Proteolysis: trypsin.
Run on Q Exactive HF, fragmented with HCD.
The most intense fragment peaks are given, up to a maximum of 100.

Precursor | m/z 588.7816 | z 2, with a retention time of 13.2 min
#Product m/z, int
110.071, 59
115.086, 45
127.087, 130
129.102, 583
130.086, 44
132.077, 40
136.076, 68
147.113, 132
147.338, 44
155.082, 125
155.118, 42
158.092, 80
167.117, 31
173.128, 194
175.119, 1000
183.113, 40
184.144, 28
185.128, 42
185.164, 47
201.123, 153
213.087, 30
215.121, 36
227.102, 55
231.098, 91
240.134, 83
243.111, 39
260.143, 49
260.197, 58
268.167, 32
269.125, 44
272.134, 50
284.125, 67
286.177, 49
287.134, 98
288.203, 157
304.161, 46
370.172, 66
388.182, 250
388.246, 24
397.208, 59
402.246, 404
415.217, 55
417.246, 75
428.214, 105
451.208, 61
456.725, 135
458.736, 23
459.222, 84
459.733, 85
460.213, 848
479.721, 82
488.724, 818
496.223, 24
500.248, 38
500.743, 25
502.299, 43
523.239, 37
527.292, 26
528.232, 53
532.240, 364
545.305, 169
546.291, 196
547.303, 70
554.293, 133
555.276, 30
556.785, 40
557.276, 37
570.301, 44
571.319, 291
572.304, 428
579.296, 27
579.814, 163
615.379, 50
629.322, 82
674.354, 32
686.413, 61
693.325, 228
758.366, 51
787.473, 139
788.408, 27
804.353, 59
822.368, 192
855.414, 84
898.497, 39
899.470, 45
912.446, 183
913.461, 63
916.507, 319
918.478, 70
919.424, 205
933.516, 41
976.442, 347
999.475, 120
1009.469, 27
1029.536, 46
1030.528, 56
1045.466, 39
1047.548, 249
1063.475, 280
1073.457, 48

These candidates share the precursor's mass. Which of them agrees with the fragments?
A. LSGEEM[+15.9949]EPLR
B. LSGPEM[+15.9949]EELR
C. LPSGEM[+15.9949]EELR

B
The b and y ion matches total 9 for A, 13 for B and 8 for C.

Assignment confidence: very strong, 99%
Peak identities:
127.087 internal-GP-28
155.082 internal-GP
158.092 y1-17
173.128 a2
175.119 y1
183.113 b2-18
201.123 b2
227.102 internal-PE
240.134 b3-18
284.125 internal-GPE
288.203 y2
417.246 y3
428.214 y7-64^2
451.208 y7-18^2
456.725 y8-64^2
460.213 y7^2
479.721 y8-18^2
488.724 y8^2
523.239 y9-18^2
532.240 y9^2
546.291 y4
556.785 prec-64^2
693.325 y5
758.366 y6-64
804.353 y6-18
822.368 y6
912.446 y8-64
919.424 y7
976.442 y8
999.475 y9-64
1045.466 y9-18
1063.475 y9
Likely co-fragmented peptide: KMETALNQLK (2+, m/z 588.33): y1 147.113, b2 260.143, y2 260.197, y4 502.299, b6 674.354, y7 787.473, y8 916.507, b9 1029.536, y9 1047.548